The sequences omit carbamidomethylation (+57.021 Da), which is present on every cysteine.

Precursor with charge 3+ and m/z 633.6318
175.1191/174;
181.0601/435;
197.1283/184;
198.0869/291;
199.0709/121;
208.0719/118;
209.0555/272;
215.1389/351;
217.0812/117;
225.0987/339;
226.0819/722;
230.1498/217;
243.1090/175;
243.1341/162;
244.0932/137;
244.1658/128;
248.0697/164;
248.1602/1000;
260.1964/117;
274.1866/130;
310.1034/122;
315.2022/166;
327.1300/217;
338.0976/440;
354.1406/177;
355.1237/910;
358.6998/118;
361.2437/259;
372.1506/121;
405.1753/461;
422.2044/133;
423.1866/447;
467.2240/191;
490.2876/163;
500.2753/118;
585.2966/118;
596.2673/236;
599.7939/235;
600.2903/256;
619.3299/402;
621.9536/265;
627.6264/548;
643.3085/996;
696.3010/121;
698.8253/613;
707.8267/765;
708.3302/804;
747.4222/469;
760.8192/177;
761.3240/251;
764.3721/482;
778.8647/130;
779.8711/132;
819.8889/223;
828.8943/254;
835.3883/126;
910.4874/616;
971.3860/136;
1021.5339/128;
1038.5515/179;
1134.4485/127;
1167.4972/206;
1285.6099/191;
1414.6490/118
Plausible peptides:
#1 QNELESCQYKEEITK (very high, 99%)
Monoisotopic mass: 1897.8728 Da; Intensity explained: 74%; Backbone bonds with an ion: 12 of 14; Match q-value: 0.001; Stretches of unproven order: Q1-N2, T14-K15
Assigned peaks:
248.1602 y2
361.2437 y3
490.2876 y4
619.3299 y5
747.4222 y6
910.4874 y7
1038.5515 y8
599.7939 y9++
1285.6099 y10
643.3085 y10++
1414.6490 y11
707.8267 y11++
764.3721 y12++
828.8943 y13++
243.1090 b2
372.1506 b3
230.1498 y2-H2O
698.8253 y11-H2O++
819.8889 y13-H2O++
225.0987 b2-H2O
226.0819 b2-NH3
354.1406 b3-H2O
355.1237 b3-NH3
467.2240 b4-H2O
596.2673 b5-H2O
971.3860 b8-H2O
1134.4485 b9-H2O
696.3010 b11-H2O++
760.8192 b12-H2O++
627.6264 precursor-H2O+++
197.1283 IT-H2O internal
199.0709 ES-H2O internal
215.1389 IT internal
217.0812 ES internal
243.1341 EL internal
244.0932 NE internal
248.0697 SC internal
500.2753 KEEI internal
600.2903 y9++ iso1
708.3302 y11++ iso1
761.3240 b12-H2O++ iso1

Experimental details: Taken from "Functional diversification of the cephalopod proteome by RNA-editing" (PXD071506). Species listed for the study: Homo sapiens and Doryteuthis pealeii. Proteolytic enzyme: trypsin. How were the spectra acquired? On Orbitrap Exploris 480, using HCD.